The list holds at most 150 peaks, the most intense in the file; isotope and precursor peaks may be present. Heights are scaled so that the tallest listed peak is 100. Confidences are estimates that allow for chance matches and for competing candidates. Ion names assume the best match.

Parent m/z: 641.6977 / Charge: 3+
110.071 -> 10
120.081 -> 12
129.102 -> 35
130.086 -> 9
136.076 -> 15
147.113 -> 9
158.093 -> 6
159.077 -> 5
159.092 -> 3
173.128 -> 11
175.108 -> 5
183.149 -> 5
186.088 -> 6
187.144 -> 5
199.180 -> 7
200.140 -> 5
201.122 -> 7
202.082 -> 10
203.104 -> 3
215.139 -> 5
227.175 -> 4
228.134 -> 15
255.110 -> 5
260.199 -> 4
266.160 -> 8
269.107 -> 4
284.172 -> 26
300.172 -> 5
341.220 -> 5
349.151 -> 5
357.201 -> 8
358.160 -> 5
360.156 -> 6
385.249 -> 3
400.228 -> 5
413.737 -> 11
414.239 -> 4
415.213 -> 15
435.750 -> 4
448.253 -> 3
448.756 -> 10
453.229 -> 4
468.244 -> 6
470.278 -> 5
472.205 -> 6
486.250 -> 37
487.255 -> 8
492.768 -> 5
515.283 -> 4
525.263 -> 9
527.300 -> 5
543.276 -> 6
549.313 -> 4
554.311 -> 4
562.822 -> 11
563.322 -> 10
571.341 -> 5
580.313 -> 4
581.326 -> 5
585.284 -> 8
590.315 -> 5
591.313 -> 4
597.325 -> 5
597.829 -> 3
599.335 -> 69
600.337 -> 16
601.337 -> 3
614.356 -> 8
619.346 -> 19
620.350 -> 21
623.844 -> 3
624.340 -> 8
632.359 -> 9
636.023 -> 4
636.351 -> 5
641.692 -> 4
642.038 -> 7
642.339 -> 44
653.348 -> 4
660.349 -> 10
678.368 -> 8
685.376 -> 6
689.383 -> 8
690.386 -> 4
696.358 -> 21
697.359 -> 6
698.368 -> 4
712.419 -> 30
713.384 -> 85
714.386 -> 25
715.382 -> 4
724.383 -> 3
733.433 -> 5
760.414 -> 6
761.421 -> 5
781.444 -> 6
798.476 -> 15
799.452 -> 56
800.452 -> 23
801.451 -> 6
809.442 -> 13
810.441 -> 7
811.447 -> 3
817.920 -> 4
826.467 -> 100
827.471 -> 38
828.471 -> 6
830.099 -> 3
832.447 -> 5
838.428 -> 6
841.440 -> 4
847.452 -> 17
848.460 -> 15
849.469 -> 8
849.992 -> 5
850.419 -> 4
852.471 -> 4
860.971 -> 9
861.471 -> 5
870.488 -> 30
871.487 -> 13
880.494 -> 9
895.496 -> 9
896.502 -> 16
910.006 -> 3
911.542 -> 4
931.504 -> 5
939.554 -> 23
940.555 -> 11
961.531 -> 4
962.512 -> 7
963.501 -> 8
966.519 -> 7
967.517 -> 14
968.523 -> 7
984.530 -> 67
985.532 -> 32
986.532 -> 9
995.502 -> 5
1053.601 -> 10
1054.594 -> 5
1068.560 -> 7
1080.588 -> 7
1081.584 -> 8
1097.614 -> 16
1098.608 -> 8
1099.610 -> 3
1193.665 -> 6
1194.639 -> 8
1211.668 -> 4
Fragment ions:
Imm-H: 110.071
y1-H2O: 129.102
y1-NH3: 130.086
y1: 147.113
int(NA-CO): 158.093
int(AS): 159.077
int(SI-CO): 173.128
int(NA): 186.088
int(IL-CO): 199.180
int(IN-CO): 200.140
int(SI): 201.122
int(IL): 227.175
int(IN): 228.134
y2-H2O: 266.160
int(MH): 269.107
y2: 284.172
b5++: 300.172
int(INI): 341.220
b6++: 357.201
int(IDE): 358.160
y7++: 400.228
b7++: 413.737
b7++ isotope: 414.239
y3: 415.213
y8++: 435.750
int(LAMH): 453.229
b4-H2O: 468.244
b8++: 470.278
int(DEIN): 472.205
b4: 486.250
b4 isotope: 487.255
y9++: 492.768
b9++: 527.300
y10++: 549.313
b10-NH3++: 554.311
b10++: 562.822
b10++ isotope: 563.322
a5: 571.341
b5-H2O: 581.326
b11-H2O++: 597.325
b11-H2O++ isotope: 597.829
b5: 599.335
b5 isotope: 600.337
b5 2nd isotope: 601.337
precursor-NH3+++: 636.023
precursor+++: 641.692
b6-NH3: 696.358
b6-NH3 isotope: 697.359
b6-NH3 2nd isotope: 698.368
y6: 712.419
b6: 713.384
b6 isotope: 714.386
y7-H2O: 781.444
a7: 798.476
y7: 799.452
y7 isotope: 800.452
y7 2nd isotope: 801.451
b7-NH3: 809.442
b7-NH3 isotope: 810.441
b7-NH3 2nd isotope: 811.447
b7: 826.467
b7 isotope: 827.471
b7 2nd isotope: 828.471
y15-H2O++: 832.447
y8-H2O: 852.471
y8: 870.488
y8 isotope: 871.487
b8: 939.554
b8 isotope: 940.555
y9-H2O: 966.519
y9: 984.530
y9 isotope: 985.532
y9 2nd isotope: 986.532
b9: 1053.601
y10-NH3: 1080.588
y10-NH3 isotope: 1081.584
y10: 1097.614
y10 isotope: 1098.608
y10 2nd isotope: 1099.610
b11-H2O: 1193.665
b11-NH3: 1194.639
b11: 1211.668
Match: KIDEINILNASILAMHK (0.99)
Modifications: none; Molecular formula: C85H147N23O25S; Cleavages seen: 11 of 16; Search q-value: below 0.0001; Protein match: Ribonuclease HII (rnhB, F0RBA4); Taxon: Cellulophaga lytica; Stretches of unproven order: K1-E4, I12-A14

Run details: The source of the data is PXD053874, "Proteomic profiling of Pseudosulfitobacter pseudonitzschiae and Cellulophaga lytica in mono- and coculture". The study covers Cellulophaga lytica and Pseudosulfitobacter pseudonitzschiae. Conditions of this sample: material: cells from agar colonies; medium: RMAR agar (1.2% agar). Digestion: trypsin. Instrument: Orbitrap Exploris 480; fragmentation: HCD.